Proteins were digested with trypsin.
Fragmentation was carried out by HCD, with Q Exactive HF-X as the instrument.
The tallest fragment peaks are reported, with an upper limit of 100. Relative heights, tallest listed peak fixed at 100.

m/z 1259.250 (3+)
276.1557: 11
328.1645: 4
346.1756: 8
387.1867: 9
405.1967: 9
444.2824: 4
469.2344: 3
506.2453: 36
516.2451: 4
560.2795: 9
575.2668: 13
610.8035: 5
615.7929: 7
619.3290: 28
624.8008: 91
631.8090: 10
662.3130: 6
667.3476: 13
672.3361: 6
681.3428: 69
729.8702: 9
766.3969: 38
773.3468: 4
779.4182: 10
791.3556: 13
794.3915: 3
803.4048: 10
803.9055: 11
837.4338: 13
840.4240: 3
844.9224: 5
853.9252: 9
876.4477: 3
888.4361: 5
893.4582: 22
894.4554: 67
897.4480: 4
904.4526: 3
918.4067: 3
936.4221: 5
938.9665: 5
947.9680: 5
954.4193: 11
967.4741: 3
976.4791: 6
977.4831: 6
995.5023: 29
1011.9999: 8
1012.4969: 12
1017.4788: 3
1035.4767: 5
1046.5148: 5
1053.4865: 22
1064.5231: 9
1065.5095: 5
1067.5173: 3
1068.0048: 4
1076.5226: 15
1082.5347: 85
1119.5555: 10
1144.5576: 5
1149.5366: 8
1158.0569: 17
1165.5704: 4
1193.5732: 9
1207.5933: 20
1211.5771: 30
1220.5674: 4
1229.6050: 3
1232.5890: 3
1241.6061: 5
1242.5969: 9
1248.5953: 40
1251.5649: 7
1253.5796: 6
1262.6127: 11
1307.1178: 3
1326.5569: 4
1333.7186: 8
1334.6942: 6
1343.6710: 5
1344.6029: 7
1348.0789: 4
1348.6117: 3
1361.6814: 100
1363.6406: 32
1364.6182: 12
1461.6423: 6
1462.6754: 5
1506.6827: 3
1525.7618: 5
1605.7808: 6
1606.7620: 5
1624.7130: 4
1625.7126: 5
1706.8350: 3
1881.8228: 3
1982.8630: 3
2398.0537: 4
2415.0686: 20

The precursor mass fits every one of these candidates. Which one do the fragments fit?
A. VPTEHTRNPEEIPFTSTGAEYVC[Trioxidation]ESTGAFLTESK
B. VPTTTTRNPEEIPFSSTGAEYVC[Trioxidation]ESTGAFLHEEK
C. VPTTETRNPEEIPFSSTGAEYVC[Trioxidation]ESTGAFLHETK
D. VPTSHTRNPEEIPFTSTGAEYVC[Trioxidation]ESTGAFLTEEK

Select D (VPTSHTRNPEEIPFTSTGAEYVC[Trioxidation]ESTGAFLTEEK). b and y ions with a match: 2 for A, 2 for B, 1 for C and 34 for D.

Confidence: 90%
Interpreted peaks: y_2 (276.1557), y_3 (405.1967), y_4 (506.2453), y_5 (619.3290), y_6 (766.3969), y_7 (837.4338), y_8 (894.4554), y_9 (995.5023), y_10 (1082.5347), y_11 (1211.5771), y_13 (1461.6423), y_14 (1624.7130), y_17 (1881.8228), y_18 (1982.8630), y_22 (2415.0686), b_7 (779.4182), b_8 (893.4582), b_10 (1119.5555), b_10^2 (560.2795), b_11 (1248.5953), b_11^2 (624.8008), b_12 (1361.6814), b_12^2 (681.3428), b_13^2 (729.8702), b_14^2 (803.4048), b_15 (1706.8350), b_15^2 (853.9252), b_16^2 (897.4480), b_17^2 (947.9680), b_18^2 (976.4791), b_19^2 (1011.9999), b_20^2 (1076.5226), b_21^2 (1158.0569), b_22^2 (1207.5933), y_3-18 (387.1867), y_9-18 (977.4831), y_10-18 (1064.5231), y_10-17 (1065.5095), y_11-18 (1193.5732), b_11-18^2 (615.7929), b_12-18 (1343.6710), b_12-18^2 (672.3361), b_14-18^2 (794.3915), b_15-18^2 (844.9224), b_16-18^2 (888.4361), b_17-18^2 (938.9665), b_18-18^2 (967.4741), b_20-18^2 (1067.5173), b_20-17^2 (1068.0048), b_21-17^2 (1149.5366), parent-17^3 (1253.5796), internal PFT-18 (328.1645), internal PFT (346.1756), b_14^2 M+1 (803.9055), b_19^2 M+1 (1012.4969), y_14 M+1 (1625.7126)